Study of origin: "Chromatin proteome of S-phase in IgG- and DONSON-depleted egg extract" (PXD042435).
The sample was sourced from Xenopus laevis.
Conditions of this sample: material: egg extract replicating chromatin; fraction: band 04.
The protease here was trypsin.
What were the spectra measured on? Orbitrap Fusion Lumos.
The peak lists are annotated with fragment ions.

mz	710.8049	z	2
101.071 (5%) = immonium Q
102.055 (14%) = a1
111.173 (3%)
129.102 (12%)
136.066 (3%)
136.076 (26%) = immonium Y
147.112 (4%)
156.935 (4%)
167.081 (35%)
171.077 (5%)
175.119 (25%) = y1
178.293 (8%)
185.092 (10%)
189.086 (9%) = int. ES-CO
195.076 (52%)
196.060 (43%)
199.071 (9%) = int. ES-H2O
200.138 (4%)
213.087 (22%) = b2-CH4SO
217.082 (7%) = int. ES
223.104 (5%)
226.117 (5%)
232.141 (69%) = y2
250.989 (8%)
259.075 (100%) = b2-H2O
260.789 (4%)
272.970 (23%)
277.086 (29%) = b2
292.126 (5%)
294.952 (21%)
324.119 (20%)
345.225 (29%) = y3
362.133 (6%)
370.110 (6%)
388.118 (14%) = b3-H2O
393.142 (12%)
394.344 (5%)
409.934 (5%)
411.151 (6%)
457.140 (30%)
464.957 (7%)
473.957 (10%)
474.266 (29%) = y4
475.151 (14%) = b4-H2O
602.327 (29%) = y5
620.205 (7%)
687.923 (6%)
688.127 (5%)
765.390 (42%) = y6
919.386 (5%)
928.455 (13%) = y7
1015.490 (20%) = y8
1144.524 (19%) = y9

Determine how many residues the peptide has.
Peptide length = 11 residues.

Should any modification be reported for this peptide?
Yes. What should be reported: oxidation on M2.

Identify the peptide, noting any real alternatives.
#1 EM[Oxidation]ESYYQEIGR	secure

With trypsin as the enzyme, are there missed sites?
No missed sites.

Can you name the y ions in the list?
y1, y2, y3, y4, y5, y6, y7, y8 and y9.